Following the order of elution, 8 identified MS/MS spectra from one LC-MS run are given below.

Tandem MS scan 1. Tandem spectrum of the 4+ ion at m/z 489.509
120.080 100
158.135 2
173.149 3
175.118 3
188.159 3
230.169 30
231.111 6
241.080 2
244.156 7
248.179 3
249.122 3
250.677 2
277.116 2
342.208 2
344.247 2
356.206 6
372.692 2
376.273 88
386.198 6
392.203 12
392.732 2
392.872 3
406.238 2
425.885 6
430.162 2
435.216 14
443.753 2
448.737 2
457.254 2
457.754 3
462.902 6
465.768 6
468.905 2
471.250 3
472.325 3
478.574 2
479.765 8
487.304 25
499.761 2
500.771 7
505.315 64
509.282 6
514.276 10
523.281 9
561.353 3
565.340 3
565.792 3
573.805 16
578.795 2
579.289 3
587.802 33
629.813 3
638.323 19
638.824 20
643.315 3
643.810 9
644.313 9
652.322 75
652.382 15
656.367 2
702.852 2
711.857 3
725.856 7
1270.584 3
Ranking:
- (tmt)-RRGETESEEFEK(tmt) (firm, 99%)
PTMs: a TMT 6/10/11-plex tag on the N-terminus and a TMT 6/10/11-plex tag on K12
Theoretical neutral mass: 1954.0162 Da
Share of listed intensity explained: 76%
Source protein: Non-muscle caldesmon (Cald1, Q62736)
Ions assigned:
m/z 120.08: immonium F
m/z 230.17: cleaved tag
m/z 244.16: y2-H2O 2+
m/z 249.12: internal EF-CO
m/z 277.12: internal EF
m/z 356.21: b4-NH3 2+
m/z 376.27: y1
m/z 392.20: b8 3+
m/z 406.24: b5-H2O 2+
m/z 435.22: b9 3+
m/z 471.25: b6-NH3 2+
m/z 479.77: b6 2+
m/z 487.30: y2-H2O
m/z 505.32: y2
m/z 514.28: b7-H2O 2+
m/z 523.28: b7 2+
m/z 578.80: b8-H2O 2+
m/z 579.29: b8-NH3 2+
m/z 587.80: b8 2+
m/z 643.32: b9-H2O 2+
m/z 643.81: b9-NH3 2+
m/z 644.31: b9-NH3 2+ isotope
m/z 652.32: b9 2+
m/z 652.38: y3
m/z 725.86: b10 2+

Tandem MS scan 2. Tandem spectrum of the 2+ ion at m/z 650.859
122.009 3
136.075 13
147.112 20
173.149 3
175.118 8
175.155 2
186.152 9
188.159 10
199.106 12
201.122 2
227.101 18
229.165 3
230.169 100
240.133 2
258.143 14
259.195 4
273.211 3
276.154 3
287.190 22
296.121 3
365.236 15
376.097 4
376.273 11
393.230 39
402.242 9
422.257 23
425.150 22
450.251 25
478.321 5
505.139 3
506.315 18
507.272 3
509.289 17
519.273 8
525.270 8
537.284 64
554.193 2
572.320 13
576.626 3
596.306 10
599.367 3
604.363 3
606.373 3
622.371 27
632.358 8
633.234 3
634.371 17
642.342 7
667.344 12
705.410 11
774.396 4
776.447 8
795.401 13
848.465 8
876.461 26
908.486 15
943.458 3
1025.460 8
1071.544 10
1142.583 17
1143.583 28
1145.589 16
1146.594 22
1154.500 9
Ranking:
- (tmt)-YIQAAC(mmts)K(tmt) (firm, 99%)
PTMs: a TMT 6/10/11-plex tag on the N-terminus, methylthio (MMTS) blocking on C6 and a TMT 6/10/11-plex tag on K7
Theoretical neutral mass: 1299.7085 Da
Share of listed intensity explained: 37%
Ions assigned:
m/z 136.08: immonium Y
m/z 230.17: cleaved tag
m/z 365.24: a1
m/z 376.27: y1
m/z 393.23: b1
m/z 478.32: a2
m/z 506.32: b2
m/z 525.27: y2
m/z 596.31: y3
m/z 606.37: a3
m/z 634.37: b3
m/z 642.34: precursor-NH3 2+
m/z 667.34: y4
m/z 705.41: b4
m/z 776.45: b5
m/z 795.40: y5
m/z 908.49: y6

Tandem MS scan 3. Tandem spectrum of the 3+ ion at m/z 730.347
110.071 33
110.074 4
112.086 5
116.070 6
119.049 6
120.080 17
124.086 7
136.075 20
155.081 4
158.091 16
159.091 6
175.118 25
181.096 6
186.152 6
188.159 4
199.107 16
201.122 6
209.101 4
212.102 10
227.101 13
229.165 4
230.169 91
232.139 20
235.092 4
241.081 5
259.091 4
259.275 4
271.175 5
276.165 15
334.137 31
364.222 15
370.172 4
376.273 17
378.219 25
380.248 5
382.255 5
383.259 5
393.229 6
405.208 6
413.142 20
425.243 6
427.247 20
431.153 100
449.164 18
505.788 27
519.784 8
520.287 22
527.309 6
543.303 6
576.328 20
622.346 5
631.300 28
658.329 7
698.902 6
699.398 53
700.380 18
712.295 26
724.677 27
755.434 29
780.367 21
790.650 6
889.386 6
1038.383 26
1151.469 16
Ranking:
- (tmt)-RGTPNPWLC(mmts)EEPEETR (firm, 99%)
PTMs: a TMT 6/10/11-plex tag on the N-terminus and methylthio (MMTS) blocking on C9
Theoretical neutral mass: 2188.0244 Da
Share of listed intensity explained: 37%
Ions assigned:
m/z 112.09: immonium R-NH3
m/z 158.09: y1-NH3
m/z 159.09: immonium W
m/z 175.12: y1
m/z 230.17: cleaved tag
m/z 276.17: y2
m/z 370.17: internal GTPN
m/z 378.22: b5 2+
m/z 405.21: y3
m/z 449.16: internal WLC(mmts)
m/z 519.78: b7 2+
m/z 527.31: b3-NH3
m/z 576.33: b8 2+
m/z 631.30: y5
m/z 724.68: precursor-NH3 3+
m/z 755.43: b5
m/z 889.39: y7
m/z 1038.38: y8
m/z 1151.47: y9

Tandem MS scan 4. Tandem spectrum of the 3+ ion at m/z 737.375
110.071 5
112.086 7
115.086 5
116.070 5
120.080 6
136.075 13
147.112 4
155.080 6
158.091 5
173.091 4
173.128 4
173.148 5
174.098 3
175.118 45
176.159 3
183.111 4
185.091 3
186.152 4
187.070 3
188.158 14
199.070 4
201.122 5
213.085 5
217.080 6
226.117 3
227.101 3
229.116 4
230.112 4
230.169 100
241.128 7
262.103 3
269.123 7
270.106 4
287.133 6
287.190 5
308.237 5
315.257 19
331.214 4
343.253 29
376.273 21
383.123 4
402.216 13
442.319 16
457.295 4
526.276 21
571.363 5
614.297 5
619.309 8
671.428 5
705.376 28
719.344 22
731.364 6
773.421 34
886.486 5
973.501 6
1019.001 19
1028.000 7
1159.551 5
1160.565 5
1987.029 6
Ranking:
- (tmt)-LVESDAEADTVREVYER (good, 90%)
PTMs: a TMT 6/10/11-plex tag on the N-terminus
Theoretical neutral mass: 2209.1065 Da
Share of listed intensity explained: 57%
Ions assigned:
m/z 112.09: immonium R-NH3
m/z 136.08: immonium Y
m/z 158.09: y1-NH3
m/z 175.12: y1
m/z 230.17: cleaved tag
m/z 287.13: y2-NH3
m/z 315.26: a1
m/z 343.25: b1
m/z 442.32: b2
m/z 526.28: y8 2+
m/z 571.36: b3
m/z 619.31: y10 2+
m/z 719.34: y12 2+
m/z 731.36: precursor-H2O 3+
m/z 773.42: b5
m/z 973.50: b7
m/z 1159.55: b9
m/z 1160.57: b9 isotope

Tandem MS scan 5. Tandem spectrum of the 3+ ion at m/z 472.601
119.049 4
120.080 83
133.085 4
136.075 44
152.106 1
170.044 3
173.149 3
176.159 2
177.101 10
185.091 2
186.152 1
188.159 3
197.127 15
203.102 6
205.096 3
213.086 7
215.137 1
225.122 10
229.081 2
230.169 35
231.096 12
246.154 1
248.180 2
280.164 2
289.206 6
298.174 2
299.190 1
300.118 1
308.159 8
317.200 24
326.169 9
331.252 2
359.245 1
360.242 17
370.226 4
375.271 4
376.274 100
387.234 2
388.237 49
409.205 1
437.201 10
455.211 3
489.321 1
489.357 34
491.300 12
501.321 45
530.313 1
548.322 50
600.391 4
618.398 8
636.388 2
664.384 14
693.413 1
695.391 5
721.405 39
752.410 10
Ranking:
- (tmt)-SAIYGFGDK(tmt) (firm, 99%)
PTMs: a TMT 6/10/11-plex tag on the N-terminus and a TMT 6/10/11-plex tag on K9
Theoretical neutral mass: 1414.7862 Da
Share of listed intensity explained: 77%
Ions assigned:
m/z 120.08: immonium F
m/z 136.08: immonium Y
m/z 177.10: internal GF-CO
m/z 205.10: internal GF
m/z 230.17: cleaved tag
m/z 246.15: y2 2+
m/z 289.21: a1
m/z 317.20: b1
m/z 359.25: y1-NH3
m/z 360.24: a2
m/z 370.23: b2-H2O
m/z 376.27: y1
m/z 388.24: b2
m/z 491.30: y2
m/z 501.32: b3
m/z 530.31: y3-H2O
m/z 548.32: y3
m/z 636.39: a4
m/z 664.38: b4
m/z 693.41: a5
m/z 695.39: y4
m/z 721.41: b5
m/z 752.41: y5

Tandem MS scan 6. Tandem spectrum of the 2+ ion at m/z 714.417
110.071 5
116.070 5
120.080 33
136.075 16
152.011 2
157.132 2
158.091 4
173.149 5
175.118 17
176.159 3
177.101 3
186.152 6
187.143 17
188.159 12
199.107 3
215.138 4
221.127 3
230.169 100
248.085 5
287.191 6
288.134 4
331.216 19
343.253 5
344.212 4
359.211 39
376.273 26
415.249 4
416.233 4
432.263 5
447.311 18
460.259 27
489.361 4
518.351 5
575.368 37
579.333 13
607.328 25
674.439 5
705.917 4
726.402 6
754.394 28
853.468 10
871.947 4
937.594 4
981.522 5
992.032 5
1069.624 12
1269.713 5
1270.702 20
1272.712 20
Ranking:
- (tmt)-ETFFVGAAK(tmt) (firm, 99%)
PTMs: a TMT 6/10/11-plex tag on the N-terminus and a TMT 6/10/11-plex tag on K9
Theoretical neutral mass: 1426.8226 Da
Share of listed intensity explained: 67%
Ions assigned:
m/z 120.08: immonium F
m/z 230.17: cleaved tag
m/z 331.22: a1
m/z 359.21: b1
m/z 376.27: y1
m/z 432.26: a2
m/z 447.31: y2
m/z 460.26: b2
m/z 518.35: y3
m/z 575.37: y4
m/z 579.33: a3
m/z 607.33: b3
m/z 674.44: y5
m/z 726.40: a4
m/z 754.39: b4
m/z 853.47: b5
m/z 981.52: b7
m/z 1069.62: y8

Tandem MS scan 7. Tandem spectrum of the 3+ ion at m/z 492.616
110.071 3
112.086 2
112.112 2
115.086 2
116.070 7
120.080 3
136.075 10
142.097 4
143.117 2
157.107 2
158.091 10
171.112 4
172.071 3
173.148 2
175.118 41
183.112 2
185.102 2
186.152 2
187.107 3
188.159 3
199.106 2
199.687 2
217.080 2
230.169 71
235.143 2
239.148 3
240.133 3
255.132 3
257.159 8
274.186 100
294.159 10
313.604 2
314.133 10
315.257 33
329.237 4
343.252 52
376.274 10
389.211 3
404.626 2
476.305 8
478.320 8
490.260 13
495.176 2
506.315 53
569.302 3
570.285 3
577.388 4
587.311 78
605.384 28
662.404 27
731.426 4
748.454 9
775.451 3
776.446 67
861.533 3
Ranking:
- (tmt)-IYVGNLPTDVR (firm, 99%)
PTMs: a TMT 6/10/11-plex tag on the N-terminus
Theoretical neutral mass: 1474.8347 Da
Share of listed intensity explained: 88%
Ions assigned:
m/z 112.09: immonium R-NH3
m/z 136.08: immonium Y
m/z 157.11: y1-H2O
m/z 158.09: y1-NH3
m/z 171.11: internal PT-CO
m/z 172.07: internal GN
m/z 175.12: y1
m/z 199.11: internal PT
m/z 217.08: internal TD
m/z 230.17: cleaved tag
m/z 257.16: y2-NH3
m/z 274.19: y2
m/z 294.16: y5 2+
m/z 314.13: internal PTD
m/z 315.26: a1
m/z 343.25: b1
m/z 389.21: y3
m/z 478.32: a2
m/z 490.26: y4
m/z 506.32: b2
m/z 569.30: y5-H2O
m/z 570.29: y5-NH3
m/z 577.39: a3
m/z 587.31: y5
m/z 605.38: b3
m/z 662.40: b4
m/z 748.45: a5
m/z 776.45: b5

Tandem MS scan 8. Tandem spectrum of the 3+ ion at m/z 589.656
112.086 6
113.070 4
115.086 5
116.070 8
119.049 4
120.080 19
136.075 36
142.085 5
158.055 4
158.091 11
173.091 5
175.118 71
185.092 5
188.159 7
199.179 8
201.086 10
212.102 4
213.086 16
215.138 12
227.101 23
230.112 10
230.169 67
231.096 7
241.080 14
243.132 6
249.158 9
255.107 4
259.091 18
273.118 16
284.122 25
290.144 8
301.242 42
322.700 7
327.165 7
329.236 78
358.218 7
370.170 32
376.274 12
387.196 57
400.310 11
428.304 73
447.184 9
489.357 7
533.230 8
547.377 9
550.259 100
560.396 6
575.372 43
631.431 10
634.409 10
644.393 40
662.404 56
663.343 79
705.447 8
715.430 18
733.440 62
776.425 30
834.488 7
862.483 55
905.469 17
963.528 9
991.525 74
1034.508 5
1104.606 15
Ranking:
- (tmt)-VVFSAEELIYPDR (firm, 99%)
PTMs: a TMT 6/10/11-plex tag on the N-terminus
Theoretical neutral mass: 1765.9453 Da
Share of listed intensity explained: 87%
Source protein: Procollagen-lysine,2-oxoglutarate 5-dioxygenase 1 (Plod1, Q63321)
Ions assigned:
m/z 112.09: immonium R-NH3
m/z 120.08: immonium F
m/z 136.08: immonium Y
m/z 158.09: y1-NH3
m/z 173.09: internal AE-CO
m/z 175.12: y1
m/z 185.09: internal PD-CO
m/z 201.09: internal AE
m/z 213.09: internal PD
m/z 215.14: internal EL-CO
m/z 230.17: cleaved tag
m/z 231.10: internal EE-CO
m/z 241.08: internal EE-H2O
m/z 243.13: internal EL
m/z 259.09: internal EE
m/z 273.12: y2-NH3
m/z 290.14: y2
m/z 301.24: a1
m/z 329.24: b1
m/z 370.17: y3-NH3
m/z 387.20: y3
m/z 400.31: a2
m/z 428.30: b2
m/z 533.23: y4-NH3
m/z 547.38: a3
m/z 550.26: y4
m/z 575.37: b3
m/z 634.41: a4
m/z 644.39: b4-H2O
m/z 662.40: b4
m/z 663.34: y5
m/z 705.45: a5
m/z 715.43: b5-H2O
m/z 733.44: b5
m/z 776.43: y6
m/z 834.49: a6
m/z 862.48: b6
m/z 905.47: y7
m/z 963.53: a7
m/z 991.53: b7
m/z 1034.51: y8
m/z 1104.61: b8

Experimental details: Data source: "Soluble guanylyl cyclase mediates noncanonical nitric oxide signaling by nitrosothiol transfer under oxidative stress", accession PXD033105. The study covers Mus musculus and Rattus norvegicus. Cleavage enzyme: trypsin. The mass spectrometer used for acquisition was Q Exactive HF.